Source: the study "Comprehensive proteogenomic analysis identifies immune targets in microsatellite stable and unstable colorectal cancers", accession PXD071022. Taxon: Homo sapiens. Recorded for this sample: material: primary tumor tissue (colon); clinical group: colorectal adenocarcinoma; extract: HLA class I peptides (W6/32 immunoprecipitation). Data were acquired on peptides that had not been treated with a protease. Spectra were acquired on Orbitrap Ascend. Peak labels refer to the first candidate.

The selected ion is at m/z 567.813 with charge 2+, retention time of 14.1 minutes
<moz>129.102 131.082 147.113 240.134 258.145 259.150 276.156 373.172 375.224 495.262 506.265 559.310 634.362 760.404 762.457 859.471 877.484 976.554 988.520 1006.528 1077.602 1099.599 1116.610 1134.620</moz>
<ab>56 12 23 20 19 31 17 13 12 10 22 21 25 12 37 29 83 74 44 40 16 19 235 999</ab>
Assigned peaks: 147.113 = y1 +K; 276.156 = y2 +E; 375.224 = y3 +V; 506.265 = y4 +M; 634.362 = y5 +K; 762.457 = y6 +K; 877.484 = y7 +D; 976.554 = y8 +V; 1077.602 = y9 +T; 258.145 = b3 +GTV; 373.172 = b4 +D; 760.404 = b7 +KKM; 859.471 = b8 +V; 988.520 = b9 +E; 129.102 = y1-H2O; 240.134 = b3-H2O; 131.082 = a2; 1134.620 = precursor
Call: GTVDKKMVEK
Reliability: firm, 99%
Formula: C48H87N13O16S
Matched intensity: 81%
From protein: E3 ubiquitin-protein ligase CBL (CBL, P22681)
Neutral mass: 1133.611 Da
Residues whose order the peaks leave open: none